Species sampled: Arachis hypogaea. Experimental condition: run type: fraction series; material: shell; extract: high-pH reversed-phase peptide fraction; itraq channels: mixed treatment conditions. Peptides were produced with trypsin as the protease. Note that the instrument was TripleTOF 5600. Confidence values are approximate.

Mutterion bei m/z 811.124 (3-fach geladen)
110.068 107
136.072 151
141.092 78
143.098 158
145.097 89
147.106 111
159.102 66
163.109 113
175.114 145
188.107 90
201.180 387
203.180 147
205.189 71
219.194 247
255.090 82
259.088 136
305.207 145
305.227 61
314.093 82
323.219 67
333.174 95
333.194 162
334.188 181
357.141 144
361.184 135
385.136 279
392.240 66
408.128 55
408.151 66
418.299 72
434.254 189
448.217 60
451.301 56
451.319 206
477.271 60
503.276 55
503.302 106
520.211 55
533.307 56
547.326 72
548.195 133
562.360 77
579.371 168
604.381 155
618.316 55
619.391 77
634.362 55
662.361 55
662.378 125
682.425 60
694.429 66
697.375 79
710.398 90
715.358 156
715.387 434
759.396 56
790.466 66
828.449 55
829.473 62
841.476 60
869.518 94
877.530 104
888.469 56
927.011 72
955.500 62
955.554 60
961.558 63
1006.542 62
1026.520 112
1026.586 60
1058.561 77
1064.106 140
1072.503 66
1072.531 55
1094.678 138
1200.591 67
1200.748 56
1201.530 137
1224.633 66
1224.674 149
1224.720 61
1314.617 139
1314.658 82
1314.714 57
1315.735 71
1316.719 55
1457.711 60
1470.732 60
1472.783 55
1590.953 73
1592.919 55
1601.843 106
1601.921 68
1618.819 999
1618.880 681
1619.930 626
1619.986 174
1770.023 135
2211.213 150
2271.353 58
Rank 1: (+304.21)-ELDK(+304.21)LPTANFDQK(+304.21) (high, 90%)
Mods: an iTRAQ 8-plex tag on the N-terminus, an iTRAQ 8-plex tag on K4 and an iTRAQ 8-plex tag on K13 | Chemical formula: C88[13C]21H179N26[15N]3O32 | Monoisotopic mass: 2430.3887 Da | Cleavages seen: 9 of 12 | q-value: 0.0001
Peak labels: 434.254 (b1); 451.319 (y1); 562.360 (y2-NH3); 579.371 (y2); 604.381 (b5²⁺); 634.362 (a3); 662.361 (b3); 694.429 (b7-H2O²⁺); 841.476 (y4); 869.518 (b10²⁺); 927.011 (b11²⁺); 955.500 (y5); 1094.678 (b4); 1224.633 (y8); 1590.953 (b9); 1770.023 (y10)